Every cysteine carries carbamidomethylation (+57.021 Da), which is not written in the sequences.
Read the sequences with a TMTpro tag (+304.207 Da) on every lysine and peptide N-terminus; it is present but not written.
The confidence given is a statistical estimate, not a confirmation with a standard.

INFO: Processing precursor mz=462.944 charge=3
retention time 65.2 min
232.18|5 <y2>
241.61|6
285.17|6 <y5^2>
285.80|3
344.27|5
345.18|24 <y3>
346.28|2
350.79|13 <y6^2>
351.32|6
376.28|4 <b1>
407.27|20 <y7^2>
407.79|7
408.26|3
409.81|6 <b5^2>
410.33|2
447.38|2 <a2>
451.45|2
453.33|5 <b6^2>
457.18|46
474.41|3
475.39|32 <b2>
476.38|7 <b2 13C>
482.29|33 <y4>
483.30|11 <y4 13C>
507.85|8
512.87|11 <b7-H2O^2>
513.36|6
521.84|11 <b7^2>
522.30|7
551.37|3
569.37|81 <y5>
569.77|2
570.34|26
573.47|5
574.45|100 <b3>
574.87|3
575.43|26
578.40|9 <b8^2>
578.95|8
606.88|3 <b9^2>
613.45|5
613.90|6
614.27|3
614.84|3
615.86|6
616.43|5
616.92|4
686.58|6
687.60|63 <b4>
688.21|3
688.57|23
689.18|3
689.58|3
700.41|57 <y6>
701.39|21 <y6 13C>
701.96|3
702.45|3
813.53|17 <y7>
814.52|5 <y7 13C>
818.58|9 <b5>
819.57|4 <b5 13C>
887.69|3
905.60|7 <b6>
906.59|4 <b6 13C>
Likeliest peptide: AVVLMSHLGR
Chance of being right: 99%
Chemical formula: C55[13C]7H108N16[15N]2O15S | Calculated monoisotopic mass: 1385.8138 Da | Explained intensity: 69% | Cleavages seen: 9 of 9 | Order taken from the database: none

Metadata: Sample species: Macaca mulatta. Sample details: run type: fraction series; material: seminal fluid; mixed conditions: pre-THC, moderate THC, heavy THC and post-discontinuation samples plus pooled reference. Enzyme used for proteolysis: trypsin. Measurements were performed with Orbitrap Fusion as the instrument. Fragment masses are of low resolution, good to about 0.5 m/z.